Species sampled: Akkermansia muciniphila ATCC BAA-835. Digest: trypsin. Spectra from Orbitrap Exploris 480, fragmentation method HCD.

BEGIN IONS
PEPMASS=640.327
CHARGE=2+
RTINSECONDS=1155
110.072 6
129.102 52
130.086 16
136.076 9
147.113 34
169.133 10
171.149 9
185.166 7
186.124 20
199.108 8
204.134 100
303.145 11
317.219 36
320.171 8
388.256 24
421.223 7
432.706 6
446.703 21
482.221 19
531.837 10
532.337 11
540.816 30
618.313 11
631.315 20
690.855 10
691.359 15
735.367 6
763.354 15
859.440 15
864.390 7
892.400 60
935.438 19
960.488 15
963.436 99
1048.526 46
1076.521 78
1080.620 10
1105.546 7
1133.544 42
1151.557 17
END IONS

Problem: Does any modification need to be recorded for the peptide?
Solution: Modifications to report: none.

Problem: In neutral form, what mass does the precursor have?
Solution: Neutral mass = 2 × (m/z − 1.00728) = 1278.639 Da.

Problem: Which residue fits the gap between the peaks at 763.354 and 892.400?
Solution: A gap of 129.046 fits glutamate (E), residue mass 129.043.

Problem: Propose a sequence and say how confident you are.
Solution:
* YRTPNMEALGK: high

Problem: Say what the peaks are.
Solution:
ion	m/z
y2	204.134
b8	963.436
b9	1076.521
b7	892.400
y1-H2O	129.102
a9	1048.526
b10	1133.544
y3	317.219
y1	147.113
y4	388.256
b7²⁺	446.703
y2-H2O	186.124
precursor-H2O²⁺	631.315
a8	935.438
b8²⁺	482.221
y1-NH3	130.086
b6	763.354
y8	859.440
y9	960.488
b2-NH3	303.145
immonium Y	136.076
b2	320.171
internal-TP	199.108
b3	421.223
a10	1105.546

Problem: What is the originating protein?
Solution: Sulfatase (Amuc_1755, B2UML7), residues 73 to 83.

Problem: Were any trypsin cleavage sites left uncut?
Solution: The chain stayed uncut after R2, which makes 1.

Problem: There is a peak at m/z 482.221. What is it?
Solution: The peak at m/z 482.221 is assigned to b8²⁺, which represents the first 8 residues (YRTPNMEA), charge 2+.